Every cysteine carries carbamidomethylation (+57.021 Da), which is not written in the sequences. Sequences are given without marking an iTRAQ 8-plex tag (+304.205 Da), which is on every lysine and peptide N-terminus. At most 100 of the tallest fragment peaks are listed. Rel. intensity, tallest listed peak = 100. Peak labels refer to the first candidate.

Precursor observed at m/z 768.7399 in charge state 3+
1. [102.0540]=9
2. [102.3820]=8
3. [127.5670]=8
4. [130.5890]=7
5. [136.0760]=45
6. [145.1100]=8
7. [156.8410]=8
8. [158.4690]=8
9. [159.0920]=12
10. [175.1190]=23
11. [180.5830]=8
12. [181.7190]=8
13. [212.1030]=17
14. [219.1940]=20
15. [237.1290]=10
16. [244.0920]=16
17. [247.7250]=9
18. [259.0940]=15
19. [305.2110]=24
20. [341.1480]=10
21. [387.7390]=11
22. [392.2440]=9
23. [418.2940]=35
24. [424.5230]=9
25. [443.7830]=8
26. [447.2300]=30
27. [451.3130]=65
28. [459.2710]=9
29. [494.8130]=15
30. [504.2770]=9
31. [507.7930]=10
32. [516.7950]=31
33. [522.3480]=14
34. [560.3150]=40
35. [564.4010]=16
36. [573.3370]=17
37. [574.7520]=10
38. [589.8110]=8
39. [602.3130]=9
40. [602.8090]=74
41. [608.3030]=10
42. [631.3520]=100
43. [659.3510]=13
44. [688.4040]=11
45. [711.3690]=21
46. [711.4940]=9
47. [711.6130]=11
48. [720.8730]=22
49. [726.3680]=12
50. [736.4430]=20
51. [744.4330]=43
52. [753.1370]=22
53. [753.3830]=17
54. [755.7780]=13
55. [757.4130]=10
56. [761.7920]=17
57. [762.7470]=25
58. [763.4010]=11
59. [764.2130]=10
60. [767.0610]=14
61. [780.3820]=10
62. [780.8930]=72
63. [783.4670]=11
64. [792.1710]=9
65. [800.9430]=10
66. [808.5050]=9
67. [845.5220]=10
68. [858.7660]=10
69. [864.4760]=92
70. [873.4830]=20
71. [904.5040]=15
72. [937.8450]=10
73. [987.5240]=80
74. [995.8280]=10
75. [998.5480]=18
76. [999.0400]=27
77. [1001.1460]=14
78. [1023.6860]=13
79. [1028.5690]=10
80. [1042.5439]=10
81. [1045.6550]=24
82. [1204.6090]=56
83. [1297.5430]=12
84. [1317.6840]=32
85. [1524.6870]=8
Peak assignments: 175.1190 (y1) | 447.2300 (y4) | 560.3150 (y5) | 631.3520 (y6) | 744.4330 (y7) | 873.4830 (y8) | 987.5240 (y9) | 720.8730 (y13^2) | 418.2940 (b1) | 864.4760 (b4) | 1204.6090 (b7) | 1317.6840 (b8) | 762.7470 (parent-H2O^3) | 341.1480 (internal PNE) | 102.0540 (Imm-E) | 159.0920 (Imm-W) | 305.2110 (tag ion)
Leading candidate: IW(diox)LDPNEINEIALANSR
Match confidence: 85%
Formula: C94[13C]7H162N27[15N]O33; Theoretical neutral mass: 2303.2064 Da; Cleavages seen: 10 of 16; Neutral mass: 2303.198 Da

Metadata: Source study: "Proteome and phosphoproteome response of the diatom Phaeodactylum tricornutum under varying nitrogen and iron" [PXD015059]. Species sampled: Phaeodactylum tricornutum. Experimental condition: material: cells. Protein cleavage by trypsin. The peptides were measured on LTQ Orbitrap Velos.